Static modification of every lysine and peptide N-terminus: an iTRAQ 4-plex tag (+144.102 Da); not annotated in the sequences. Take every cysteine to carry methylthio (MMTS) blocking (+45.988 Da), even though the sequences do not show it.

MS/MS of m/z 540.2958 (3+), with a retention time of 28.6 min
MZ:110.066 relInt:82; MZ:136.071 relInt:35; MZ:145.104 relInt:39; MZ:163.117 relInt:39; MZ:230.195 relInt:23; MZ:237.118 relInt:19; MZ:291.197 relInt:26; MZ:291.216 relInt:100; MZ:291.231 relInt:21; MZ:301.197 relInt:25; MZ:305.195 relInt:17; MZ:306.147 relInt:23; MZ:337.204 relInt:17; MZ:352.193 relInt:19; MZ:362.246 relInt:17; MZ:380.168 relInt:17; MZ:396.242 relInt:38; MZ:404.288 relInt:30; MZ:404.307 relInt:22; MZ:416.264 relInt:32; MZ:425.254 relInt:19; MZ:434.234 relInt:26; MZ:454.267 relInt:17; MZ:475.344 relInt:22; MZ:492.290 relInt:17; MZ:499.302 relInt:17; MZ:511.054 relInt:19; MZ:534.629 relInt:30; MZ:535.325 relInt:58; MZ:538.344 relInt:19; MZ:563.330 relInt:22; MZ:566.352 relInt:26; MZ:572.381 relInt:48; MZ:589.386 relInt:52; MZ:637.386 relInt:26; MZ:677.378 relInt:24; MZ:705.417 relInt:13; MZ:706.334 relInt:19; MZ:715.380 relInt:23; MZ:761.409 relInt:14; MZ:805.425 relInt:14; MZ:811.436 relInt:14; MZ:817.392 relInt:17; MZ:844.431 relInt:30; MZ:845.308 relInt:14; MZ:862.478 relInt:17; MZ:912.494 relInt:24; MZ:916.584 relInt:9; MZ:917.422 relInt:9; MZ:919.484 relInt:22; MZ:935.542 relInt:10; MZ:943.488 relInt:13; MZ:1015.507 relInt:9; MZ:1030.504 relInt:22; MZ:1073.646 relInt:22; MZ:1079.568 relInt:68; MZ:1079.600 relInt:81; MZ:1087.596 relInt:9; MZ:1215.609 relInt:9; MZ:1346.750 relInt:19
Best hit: ITGFHGSADANLK
ID confidence: almost certain
Elemental formula: C66[13C]6H115N19[15N]2O21
Mass error: -3.9 ppm
Explained intensity: 24%
Bonds covered: 8 of 12
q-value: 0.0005
Residues whose order the peaks leave open: I1-G3, A8-D9, A10-N11
Labelled peaks:
* 230.20 = a1
* 291.22 = y1
* 306.15 = internal TGF
* 416.26 = b3
* 534.63 = precursor-NH3+++
* 563.33 = b4
* 589.39 = y4
* 844.43 = b7
* 862.48 = y7
* 919.48 = y8
* 1030.50 = b9
* 1215.61 = b11

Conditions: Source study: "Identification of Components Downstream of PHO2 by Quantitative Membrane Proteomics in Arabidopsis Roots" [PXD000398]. The biological material was derived from Arabidopsis thaliana. Recorded for this sample: material: root; fraction: SCX fraction 48. Proteolytic enzyme: trypsin. Which instrument? TripleTOF 5600.